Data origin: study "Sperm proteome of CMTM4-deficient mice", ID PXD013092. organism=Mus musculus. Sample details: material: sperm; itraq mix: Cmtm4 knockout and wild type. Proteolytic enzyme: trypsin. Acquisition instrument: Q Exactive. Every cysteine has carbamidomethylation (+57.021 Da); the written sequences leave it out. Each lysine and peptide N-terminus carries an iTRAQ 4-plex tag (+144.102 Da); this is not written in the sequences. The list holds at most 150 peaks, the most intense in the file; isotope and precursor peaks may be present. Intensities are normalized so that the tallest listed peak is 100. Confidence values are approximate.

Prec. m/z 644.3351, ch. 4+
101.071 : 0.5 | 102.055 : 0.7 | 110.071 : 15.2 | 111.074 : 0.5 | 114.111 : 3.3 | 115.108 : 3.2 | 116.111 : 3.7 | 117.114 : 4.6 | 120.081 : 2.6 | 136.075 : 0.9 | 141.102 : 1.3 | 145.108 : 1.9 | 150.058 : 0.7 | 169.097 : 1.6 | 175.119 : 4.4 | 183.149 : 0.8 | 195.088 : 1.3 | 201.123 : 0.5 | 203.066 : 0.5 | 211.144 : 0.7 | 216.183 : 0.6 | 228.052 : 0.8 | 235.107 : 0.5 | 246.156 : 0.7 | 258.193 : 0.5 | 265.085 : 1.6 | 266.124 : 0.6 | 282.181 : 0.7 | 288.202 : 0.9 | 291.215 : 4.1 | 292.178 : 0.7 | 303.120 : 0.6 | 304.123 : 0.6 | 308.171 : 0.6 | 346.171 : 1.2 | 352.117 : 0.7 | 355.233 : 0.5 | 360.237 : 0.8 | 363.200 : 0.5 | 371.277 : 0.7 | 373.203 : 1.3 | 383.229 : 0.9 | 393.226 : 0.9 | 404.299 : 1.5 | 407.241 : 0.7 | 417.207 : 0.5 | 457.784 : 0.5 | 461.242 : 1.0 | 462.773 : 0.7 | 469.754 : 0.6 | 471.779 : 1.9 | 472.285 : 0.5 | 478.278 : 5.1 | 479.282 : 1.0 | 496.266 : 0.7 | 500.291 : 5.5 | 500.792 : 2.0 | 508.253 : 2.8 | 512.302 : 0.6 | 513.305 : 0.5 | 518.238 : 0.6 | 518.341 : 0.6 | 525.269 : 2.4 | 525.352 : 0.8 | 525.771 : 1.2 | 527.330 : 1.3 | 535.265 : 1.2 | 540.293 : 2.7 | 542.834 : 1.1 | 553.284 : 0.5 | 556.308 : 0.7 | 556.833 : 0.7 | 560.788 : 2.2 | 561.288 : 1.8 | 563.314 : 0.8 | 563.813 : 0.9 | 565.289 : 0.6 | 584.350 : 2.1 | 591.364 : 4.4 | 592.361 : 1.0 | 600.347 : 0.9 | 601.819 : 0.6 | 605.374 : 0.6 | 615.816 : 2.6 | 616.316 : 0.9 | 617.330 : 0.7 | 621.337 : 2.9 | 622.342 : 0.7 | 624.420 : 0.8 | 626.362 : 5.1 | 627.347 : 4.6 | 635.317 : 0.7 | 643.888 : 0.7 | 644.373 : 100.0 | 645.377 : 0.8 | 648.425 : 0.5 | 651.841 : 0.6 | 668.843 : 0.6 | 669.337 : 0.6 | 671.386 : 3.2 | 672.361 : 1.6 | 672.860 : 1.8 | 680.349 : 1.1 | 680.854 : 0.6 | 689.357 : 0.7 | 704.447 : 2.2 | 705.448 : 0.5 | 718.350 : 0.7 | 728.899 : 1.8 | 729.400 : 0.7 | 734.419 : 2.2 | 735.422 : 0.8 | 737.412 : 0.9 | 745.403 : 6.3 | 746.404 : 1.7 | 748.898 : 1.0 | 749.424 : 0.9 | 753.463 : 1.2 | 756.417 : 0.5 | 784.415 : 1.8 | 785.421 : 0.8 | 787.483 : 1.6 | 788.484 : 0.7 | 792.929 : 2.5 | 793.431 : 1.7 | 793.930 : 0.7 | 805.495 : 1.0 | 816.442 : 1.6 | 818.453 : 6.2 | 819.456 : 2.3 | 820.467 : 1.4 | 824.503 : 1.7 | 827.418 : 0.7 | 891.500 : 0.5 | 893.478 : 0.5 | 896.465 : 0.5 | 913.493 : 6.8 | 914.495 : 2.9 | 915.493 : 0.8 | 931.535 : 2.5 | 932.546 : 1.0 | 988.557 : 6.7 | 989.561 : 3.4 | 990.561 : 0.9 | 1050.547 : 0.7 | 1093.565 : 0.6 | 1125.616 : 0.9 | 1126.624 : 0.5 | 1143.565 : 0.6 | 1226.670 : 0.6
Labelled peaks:
mz,ion
175.119,y1
288.202,y2
535.265,y4
745.403,y6
373.203,y6(2+)
816.442,y7
913.493,y8
1050.547,y9
292.178,b1
393.226,b2
540.293,b3
784.415,b5
461.242,b6(2+)
525.269,b7(2+)
560.788,b8(2+)
617.330,b9(2+)
689.357,b11(2+)
518.238,y4-NH3
896.465,y8-NH3
651.841,b10-H2O(2+)
680.349,b11-H2O(2+)
512.302,a3
756.417,a5
282.181,internal APL
101.071,imm. Q
110.071,imm. H
120.081,imm. F
145.108,whole tag
114.111,reporter ion
115.108,reporter ion
116.111,reporter ion
117.114,reporter ion
111.074,imm. H+i
525.771,b7(2+)+i
561.288,b8(2+)+i
680.854,b11-H2O(2+)+i
746.404,y6+i
785.421,b5+i
914.495,y8+i
915.493,y8+2i
Candidates, best first: {"FTFPFHQALSGFHPAPLCSIR": 0.99}
PTMs: only the fixed ones
Molecular formula: C119[13C]3H176N31[15N]O28S
Calculated mass: 2573.3124 Da
Precursor error: -0.4 ppm
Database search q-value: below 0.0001
Taxon: Mus musculus
Order taken from the database: P4-F5, S10-G11, P16-L17, C18-S19